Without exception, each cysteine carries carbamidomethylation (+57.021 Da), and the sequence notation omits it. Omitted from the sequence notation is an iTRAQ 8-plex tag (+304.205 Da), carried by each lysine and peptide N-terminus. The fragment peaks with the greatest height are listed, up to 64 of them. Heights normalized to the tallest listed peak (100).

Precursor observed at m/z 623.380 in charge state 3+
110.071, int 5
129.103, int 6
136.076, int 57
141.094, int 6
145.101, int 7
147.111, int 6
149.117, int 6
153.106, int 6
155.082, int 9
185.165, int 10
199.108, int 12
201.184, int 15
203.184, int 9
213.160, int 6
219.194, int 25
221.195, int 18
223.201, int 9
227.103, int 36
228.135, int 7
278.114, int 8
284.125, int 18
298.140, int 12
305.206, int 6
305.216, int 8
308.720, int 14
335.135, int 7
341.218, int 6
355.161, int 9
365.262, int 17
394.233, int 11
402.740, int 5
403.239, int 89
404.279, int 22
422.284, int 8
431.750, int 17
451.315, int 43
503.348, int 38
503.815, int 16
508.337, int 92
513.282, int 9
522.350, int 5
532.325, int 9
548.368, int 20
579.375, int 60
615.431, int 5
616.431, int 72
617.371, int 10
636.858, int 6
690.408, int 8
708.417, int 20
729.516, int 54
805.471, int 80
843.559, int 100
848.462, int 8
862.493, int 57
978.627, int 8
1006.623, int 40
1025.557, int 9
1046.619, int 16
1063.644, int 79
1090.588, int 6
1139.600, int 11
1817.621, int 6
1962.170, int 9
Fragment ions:
m/z 451.315: y1
m/z 508.337: y2
m/z 579.375: y3
m/z 708.417: y4
m/z 805.471: y5
m/z 403.239: y5(2+)
m/z 862.493: y6
m/z 431.750: y6(2+)
m/z 1025.557: y7
m/z 513.282: y7(2+)
m/z 1139.600: y8
m/z 404.279: b1
m/z 503.348: b2
m/z 616.431: b3
m/z 729.516: b4
m/z 843.559: b5
m/z 1006.623: b6
m/z 1063.644: b7
m/z 690.408: y4-H2O
m/z 394.233: y5-H2O(2+)
m/z 1046.619: b7-NH3
m/z 978.627: a6
m/z 617.371: precursor-H2O(3+)
m/z 155.082: internal GP
m/z 185.165: internal VL-CO
m/z 199.108: internal PE-CO
m/z 213.160: internal VL
m/z 227.103: internal PE
m/z 228.135: internal IN
m/z 278.114: internal NY
m/z 284.125: internal GPE
m/z 298.140: internal PEA
m/z 335.135: internal NYG
m/z 341.218: internal LIN
m/z 355.161: internal GPEA
m/z 136.076: imm(Y)
m/z 305.216: tag ion
Proposed peptides:
1. VVLINYGPEAGK - near certain
Modified residues: only the fixed ones
Chemical formula: C72[13C]14H142N20[15N]2O23
Calculated monoisotopic mass: 1867.1029 Da
Share of listed intensity explained: 82%
Observed mass: 1867.118 Da

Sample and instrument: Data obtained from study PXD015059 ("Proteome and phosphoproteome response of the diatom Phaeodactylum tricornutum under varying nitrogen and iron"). Sample: Phaeodactylum tricornutum. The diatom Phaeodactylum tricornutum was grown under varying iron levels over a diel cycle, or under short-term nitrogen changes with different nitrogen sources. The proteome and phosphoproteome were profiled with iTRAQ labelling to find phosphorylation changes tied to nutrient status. Recorded for this sample: material: cells; fraction: fraction 1. Instrument: LTQ Orbitrap Velos.